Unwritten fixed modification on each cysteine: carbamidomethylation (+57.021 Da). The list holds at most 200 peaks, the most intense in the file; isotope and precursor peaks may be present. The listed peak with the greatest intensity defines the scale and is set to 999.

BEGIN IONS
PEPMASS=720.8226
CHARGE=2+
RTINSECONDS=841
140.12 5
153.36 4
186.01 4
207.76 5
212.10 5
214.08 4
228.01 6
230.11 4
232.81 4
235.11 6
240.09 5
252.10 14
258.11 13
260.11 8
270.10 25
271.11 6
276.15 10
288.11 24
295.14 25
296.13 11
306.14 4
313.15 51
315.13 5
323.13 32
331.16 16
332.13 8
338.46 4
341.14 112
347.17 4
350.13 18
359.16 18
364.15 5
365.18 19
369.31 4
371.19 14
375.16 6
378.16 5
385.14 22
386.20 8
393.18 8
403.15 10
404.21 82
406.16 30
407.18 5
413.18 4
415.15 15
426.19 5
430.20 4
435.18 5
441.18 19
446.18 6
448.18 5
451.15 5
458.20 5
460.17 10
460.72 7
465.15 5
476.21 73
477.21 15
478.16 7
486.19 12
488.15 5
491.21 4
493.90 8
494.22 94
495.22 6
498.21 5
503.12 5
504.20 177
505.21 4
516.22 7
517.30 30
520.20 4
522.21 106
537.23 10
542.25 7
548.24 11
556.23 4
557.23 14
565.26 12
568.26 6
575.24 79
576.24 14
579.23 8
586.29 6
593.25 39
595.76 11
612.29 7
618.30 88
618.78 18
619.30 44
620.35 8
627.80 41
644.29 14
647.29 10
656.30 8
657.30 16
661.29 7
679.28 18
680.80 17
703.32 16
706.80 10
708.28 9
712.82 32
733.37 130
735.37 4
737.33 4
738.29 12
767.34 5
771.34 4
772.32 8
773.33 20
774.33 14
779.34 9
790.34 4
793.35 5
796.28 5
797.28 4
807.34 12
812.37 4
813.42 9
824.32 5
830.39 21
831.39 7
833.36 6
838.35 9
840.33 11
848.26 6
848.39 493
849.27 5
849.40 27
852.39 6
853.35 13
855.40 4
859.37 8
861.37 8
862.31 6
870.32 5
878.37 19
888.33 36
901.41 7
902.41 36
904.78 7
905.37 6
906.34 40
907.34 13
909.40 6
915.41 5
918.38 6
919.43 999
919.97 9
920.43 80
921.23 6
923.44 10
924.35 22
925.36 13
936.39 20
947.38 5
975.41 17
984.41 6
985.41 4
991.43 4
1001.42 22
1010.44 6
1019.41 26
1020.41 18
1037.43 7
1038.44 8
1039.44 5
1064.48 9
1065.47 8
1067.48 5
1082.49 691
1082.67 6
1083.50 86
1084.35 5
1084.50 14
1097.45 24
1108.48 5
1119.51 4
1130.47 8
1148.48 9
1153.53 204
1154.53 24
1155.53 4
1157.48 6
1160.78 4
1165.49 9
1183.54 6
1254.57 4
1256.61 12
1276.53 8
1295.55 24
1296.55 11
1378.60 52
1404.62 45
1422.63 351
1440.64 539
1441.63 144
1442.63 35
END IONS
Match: EGTAYADDTIQEK (confident)
PTMs: none
Formula: C60H93N15O26
Calculated mass: 1439.6416 Da
Share of listed intensity explained: 71%
Cleavages seen: 10 of 12
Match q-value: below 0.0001
Protein: glutamate--tRNA ligase (PDIGIT_LOCUS3067, A0A9W4XIS9)
Residues: 274-286
Neutral mass: 1439.631 Da
Labelled peaks: 276.15 -> y(2), 404.21 -> y(3), 517.30 -> y(4), 733.37 -> y(6), 848.39 -> y(7), 919.43 -> y(8), 1082.49 -> y(9), 1153.53 -> y(10), 1254.57 -> y(11), 627.80 -> y(11)²⁺, 656.30 -> y(12)²⁺, 288.11 -> b(3), 359.16 -> b(4), 522.21 -> b(5), 593.25 -> b(6), 708.28 -> b(7), 924.35 -> b(9), 1037.43 -> b(10), 1165.49 -> b(11), 386.20 -> y(3)-H2O, 830.39 -> y(7)-H2O, 901.41 -> y(8)-H2O, 902.41 -> y(8)-NH3, 1064.48 -> y(9)-H2O, 568.26 -> y(10)-H2O²⁺, 618.78 -> y(11)-H2O²⁺, 647.29 -> y(12)-H2O²⁺, 270.10 -> b(3)-H2O, 341.14 -> b(4)-H2O, 504.20 -> b(5)-H2O, 575.24 -> b(6)-H2O, 906.34 -> b(9)-H2O, 1019.41 -> b(10)-H2O, 1148.48 -> b(11)-NH3, 1276.53 -> b(12)-H2O, 331.16 -> a(4), 494.22 -> a(5), 565.26 -> a(6), 1440.64 -> p, 230.11 -> int(GTA), 235.11 -> int(AY), 371.19 -> int(IQE), 271.11 -> b(3)-H2O+i, 505.21 -> b(5)-H2O+i, 576.24 -> b(6)-H2O+i, 831.39 -> y(7)-H2O+i, 849.40 -> y(7)+i, 907.34 -> b(9)-H2O+i, 920.43 -> y(8)+i, 925.36 -> b(9)+i, 1020.41 -> b(10)-H2O+i, 1038.44 -> b(10)+i, 1039.44 -> b(10)+2i, 1065.47 -> y(9)-H2O+i, 1083.50 -> y(9)+i, 1084.50 -> y(9)+2i, 1154.53 -> y(10)+i, 1155.53 -> y(10)+2i, 1441.63 -> p+i, 1442.63 -> p+2i

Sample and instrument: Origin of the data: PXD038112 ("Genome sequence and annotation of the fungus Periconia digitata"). Sample organism: Periconia digitata. Mycelium ground in liquid nitrogen, sequential Tris/NaCl/urea/guanidine extraction, reduction, alkylation, trypsin digestion, C18 cleanup; nanoUHPLC timsTOF Pro PASEF DDA, Aurora C18 column, 57 min gradient. Sample details: strain: Y3 (CNCM I-4278); material: mycelium. Enzymatic digestion was performed using trypsin. The instrument used was timsTOF Pro.